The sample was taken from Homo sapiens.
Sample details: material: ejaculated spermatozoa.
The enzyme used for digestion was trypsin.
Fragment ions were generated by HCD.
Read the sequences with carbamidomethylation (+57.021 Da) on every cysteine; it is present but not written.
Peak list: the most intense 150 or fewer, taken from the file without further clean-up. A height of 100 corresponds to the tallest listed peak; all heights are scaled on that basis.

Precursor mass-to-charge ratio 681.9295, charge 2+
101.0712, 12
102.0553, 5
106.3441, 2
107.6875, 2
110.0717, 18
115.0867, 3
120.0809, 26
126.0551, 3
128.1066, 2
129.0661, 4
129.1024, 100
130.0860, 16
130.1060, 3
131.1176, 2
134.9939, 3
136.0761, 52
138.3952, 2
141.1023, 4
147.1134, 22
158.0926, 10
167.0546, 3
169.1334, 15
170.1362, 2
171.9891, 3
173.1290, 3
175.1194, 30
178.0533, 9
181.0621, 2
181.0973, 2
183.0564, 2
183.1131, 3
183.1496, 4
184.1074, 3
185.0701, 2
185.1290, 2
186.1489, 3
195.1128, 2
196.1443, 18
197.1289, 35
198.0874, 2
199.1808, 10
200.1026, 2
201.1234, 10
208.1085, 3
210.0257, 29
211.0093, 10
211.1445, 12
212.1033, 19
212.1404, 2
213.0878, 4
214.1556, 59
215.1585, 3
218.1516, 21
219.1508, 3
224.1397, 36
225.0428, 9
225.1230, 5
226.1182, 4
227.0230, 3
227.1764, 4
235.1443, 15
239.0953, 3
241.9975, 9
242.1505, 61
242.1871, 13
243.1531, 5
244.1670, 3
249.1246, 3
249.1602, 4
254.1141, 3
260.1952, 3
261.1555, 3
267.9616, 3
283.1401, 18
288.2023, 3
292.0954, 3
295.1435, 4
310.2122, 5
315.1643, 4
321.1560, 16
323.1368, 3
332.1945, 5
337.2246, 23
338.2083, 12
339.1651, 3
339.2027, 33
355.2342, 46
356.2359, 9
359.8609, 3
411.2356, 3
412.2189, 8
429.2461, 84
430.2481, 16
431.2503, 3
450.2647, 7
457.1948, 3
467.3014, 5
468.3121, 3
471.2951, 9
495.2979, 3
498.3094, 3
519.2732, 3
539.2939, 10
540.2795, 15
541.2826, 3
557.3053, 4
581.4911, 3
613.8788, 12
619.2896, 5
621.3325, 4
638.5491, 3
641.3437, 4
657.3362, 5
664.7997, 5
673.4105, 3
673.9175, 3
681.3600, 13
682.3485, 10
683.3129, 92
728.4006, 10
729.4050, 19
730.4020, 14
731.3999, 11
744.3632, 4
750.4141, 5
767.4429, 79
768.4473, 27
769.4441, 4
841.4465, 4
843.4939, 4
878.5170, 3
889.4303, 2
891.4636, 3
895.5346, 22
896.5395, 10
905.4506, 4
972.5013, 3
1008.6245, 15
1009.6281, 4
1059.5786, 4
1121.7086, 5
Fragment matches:
147.1134 → y1
218.1516 → y2
332.1945 → y3
429.2461 → y4
557.3053 → y5
767.4429 → y7
895.5346 → y8
1008.6245 → y9
1121.7086 → y10
242.1505 → b2
355.2342 → b3
129.1024 → y1-H2O
130.0860 → y1-NH3
201.1234 → y2-NH3
315.1643 → y3-NH3
411.2356 → y4-H2O
412.2189 → y4-NH3
540.2795 → y5-NH3
750.4141 → y7-NH3
878.5170 → y8-NH3
224.1397 → b2-H2O
225.1230 → b2-NH3
337.2246 → b3-H2O
338.2083 → b3-NH3
101.0712 → a1
214.1556 → a2
673.4105 → precursor-NH3++
183.1496 → internal PL-CO
184.1074 → internal PN-CO
199.1808 → internal LI-CO
211.1445 → internal PL
212.1033 → internal PN
226.1182 → internal QP
227.1764 → internal LI
242.1871 → internal IK
283.1401 → internal PNA
339.2027 → internal PLQ
467.3014 → internal KPLQ
621.3325 → internal PLQPNA
130.1060 → y1-H2O M+1
215.1585 → a2 M+1
243.1531 → b2 M+1
356.2359 → b3 M+1
430.2481 → y4 M+1
431.2503 → y4 M+2
541.2826 → y5-NH3 M+1
673.9175 → precursor-NH3++ M+1
768.4473 → y7 M+1
769.4441 → y7 M+2
896.5395 → y8 M+1
1009.6281 → y9 M+1
Proposed peptide: QLIIKPLQPNAK
Chance of being right: 99%
Mods: none
Chemical formula: C63H111N17O16
Theoretical neutral mass: 1361.8395 Da
Protein's organism: Homo sapiens
Measured neutral mass: 1361.844 Da
Order not shown by the fragments: Q1-L2, P6-L7